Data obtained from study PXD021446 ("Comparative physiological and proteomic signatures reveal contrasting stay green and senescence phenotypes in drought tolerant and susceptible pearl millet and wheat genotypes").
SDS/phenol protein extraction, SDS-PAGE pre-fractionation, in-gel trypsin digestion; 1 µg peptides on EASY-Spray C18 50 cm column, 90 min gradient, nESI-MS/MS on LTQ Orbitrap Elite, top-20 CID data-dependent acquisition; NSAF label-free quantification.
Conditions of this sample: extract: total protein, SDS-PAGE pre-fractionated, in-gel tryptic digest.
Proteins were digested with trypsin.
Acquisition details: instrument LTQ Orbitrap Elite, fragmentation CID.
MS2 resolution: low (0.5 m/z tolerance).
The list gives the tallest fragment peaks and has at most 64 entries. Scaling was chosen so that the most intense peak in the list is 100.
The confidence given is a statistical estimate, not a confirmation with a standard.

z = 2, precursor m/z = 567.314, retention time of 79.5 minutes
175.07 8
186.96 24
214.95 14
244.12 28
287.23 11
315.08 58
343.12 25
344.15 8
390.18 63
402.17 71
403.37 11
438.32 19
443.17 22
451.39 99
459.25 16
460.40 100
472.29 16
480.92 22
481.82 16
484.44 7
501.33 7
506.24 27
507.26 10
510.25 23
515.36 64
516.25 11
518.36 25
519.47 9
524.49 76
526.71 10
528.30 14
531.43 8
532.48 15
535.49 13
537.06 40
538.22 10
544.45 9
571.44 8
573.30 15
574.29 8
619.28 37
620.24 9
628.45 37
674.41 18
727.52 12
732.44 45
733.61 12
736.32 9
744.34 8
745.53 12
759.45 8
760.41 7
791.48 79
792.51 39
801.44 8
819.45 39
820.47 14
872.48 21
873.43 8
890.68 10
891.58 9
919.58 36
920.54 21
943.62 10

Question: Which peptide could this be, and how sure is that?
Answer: DVQYLLSAPK
Probability correct: 99%

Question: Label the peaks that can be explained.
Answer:
y2 244.12
y4 402.17
y5 515.36
y6 628.45
y7 791.48
y8 919.58
y8^2 460.40
b3 343.12
b4 506.24
b5 619.28
b6 732.44
b7 819.45
b7-H2O 801.44
b8-H2O 872.48
a3 or y3 315.08
y4 isotope 403.37
b4 isotope 507.26
y5 isotope 516.25
b5 isotope 620.24
b6 isotope 733.61
y7 isotope 792.51
b7 isotope 820.47
y8 isotope 920.54